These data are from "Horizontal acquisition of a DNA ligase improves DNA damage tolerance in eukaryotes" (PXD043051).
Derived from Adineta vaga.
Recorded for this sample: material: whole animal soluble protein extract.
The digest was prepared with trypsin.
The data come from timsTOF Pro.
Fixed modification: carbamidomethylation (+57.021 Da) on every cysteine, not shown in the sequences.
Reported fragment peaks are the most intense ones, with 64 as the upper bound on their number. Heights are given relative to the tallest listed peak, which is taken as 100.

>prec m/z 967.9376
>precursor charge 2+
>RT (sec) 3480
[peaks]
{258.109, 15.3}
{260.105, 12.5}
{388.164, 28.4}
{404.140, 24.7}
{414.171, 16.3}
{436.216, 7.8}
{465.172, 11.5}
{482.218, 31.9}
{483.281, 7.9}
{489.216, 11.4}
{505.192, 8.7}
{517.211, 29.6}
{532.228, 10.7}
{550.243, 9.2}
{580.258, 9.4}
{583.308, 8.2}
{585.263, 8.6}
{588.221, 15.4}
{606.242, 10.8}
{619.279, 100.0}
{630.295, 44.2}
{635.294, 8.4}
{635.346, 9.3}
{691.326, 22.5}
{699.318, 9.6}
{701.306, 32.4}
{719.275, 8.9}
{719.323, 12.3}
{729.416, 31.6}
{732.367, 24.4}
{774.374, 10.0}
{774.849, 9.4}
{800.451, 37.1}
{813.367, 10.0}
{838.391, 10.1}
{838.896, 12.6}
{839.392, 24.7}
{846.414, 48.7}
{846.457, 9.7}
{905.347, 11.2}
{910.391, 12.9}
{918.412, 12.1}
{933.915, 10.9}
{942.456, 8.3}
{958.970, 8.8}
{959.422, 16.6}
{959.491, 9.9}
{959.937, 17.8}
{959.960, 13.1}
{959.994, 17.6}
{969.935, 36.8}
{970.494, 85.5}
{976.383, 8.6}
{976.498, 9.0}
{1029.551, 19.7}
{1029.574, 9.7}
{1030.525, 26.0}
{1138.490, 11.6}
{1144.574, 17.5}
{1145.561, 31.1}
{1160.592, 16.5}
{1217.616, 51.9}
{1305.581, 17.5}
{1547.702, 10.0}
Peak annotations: 619.28 y(4), 846.41 y(6), 630.30 b(5), 482.22 y(3), 1145.56 y(9), 517.21 b(4), 388.16 b(3), 1030.53 y(8), 839.39 y(13)++ 13C2, 732.37 y(5), 1305.58 y(10), 959.42 parent-NH3++, 838.90 y(13)++ 13C, 260.11 b(2), 918.41 y(14)++, 489.22 a(4), 905.35 b(7), 838.39 y(13)++, 1547.70 y(12), 959.49 y(7), 976.38 b(8), 942.46 y(7)-NH3
Peptide call: VCQELCDALNIHCFR
How sure: 0.99
Runners-up: nothing close
Calculated mass: 1933.8597 Da | Error: +0.5 ppm | Explained intensity: 43% | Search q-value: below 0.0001 | Precursor neutral mass: 1933.861 Da | Residues whose order the peaks leave open: C13-R15